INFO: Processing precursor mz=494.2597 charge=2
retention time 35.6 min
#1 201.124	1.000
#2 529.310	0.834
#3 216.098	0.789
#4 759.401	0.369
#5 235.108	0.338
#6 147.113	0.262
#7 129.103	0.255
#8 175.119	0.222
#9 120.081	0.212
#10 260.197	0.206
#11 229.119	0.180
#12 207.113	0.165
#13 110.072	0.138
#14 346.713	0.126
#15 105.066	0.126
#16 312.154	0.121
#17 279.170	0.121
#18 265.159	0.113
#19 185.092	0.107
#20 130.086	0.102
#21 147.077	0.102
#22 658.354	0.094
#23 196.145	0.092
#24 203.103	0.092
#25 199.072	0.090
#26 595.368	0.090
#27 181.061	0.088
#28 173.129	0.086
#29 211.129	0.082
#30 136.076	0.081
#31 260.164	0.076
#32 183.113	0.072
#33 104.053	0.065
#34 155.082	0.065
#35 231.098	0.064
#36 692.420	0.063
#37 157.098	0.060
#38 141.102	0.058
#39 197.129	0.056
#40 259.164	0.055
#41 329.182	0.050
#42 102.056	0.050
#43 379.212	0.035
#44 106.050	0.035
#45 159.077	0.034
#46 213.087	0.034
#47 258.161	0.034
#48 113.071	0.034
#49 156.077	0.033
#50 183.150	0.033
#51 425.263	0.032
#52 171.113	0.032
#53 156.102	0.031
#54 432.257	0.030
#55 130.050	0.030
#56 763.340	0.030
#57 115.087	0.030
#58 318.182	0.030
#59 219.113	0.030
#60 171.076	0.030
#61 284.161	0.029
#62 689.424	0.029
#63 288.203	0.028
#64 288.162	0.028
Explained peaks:
175.119,y1 +R
432.257,y4 +SIG
529.310,y5 +P
265.159,y5^2+
658.354,y6 +E
759.401,y7 +T
229.119,b2 +DI
312.154,b3-H2O
201.124,a2
102.056,immonium E
Rank 1: DITEPSIGR
Estimated confidence: confident
Monoisotopic mass: 986.5033 Da; Backbone bonds with an ion: 5 of 8; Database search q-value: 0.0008; Protein match: Nidogen-1 (NID1, P14543); Organism: Homo sapiens; Peptide ends: one end was not made by the enzyme

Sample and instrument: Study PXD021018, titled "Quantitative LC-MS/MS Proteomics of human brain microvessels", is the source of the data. Taxon: Homo sapiens. The sample: material: brain microvessels; extract: tryptic peptides (FASP). Peptides were generated by digestion with trypsin. The measurements used Q Exactive HF as the mass spectrometer and HCD for fragmentation.